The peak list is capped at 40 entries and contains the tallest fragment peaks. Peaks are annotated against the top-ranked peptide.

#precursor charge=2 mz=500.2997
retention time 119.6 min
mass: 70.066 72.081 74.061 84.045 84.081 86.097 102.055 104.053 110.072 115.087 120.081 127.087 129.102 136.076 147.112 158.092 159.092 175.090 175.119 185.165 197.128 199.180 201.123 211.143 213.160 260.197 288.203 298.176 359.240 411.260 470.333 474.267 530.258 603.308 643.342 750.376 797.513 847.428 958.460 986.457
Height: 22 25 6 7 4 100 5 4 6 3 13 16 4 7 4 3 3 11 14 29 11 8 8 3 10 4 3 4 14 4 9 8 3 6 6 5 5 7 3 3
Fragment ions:
ion	m/z
Imm-P	70.066
Imm-V	72.081
Imm-K-NH3	84.081
Imm-L/I	86.097
Imm-M	104.053
y1-H2O	129.102
y1	147.112
a2	175.090
int. VL-CO	185.165
int. LP	211.143
int. VL	213.160
y2	260.197
y4	470.333
y7	797.513
Match: AMDVLPILK (99%)
Elemental formula: C46H82N10O12S
Mass error: +1.4 ppm
Intensity explained: 57%
Backbone bonds with an ion: 4 of 8
Source protein: Triple functional domain protein (Trio, Q0KL02)
Measured neutral mass: 998.585 Da
Order not shown by the fragments: A1-M2, D3-L5, P6-I7

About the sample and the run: The sample is from Mus musculus. The protease here was trypsin. The measurements used Q Exactive Plus as the mass spectrometer and HCD for fragmentation.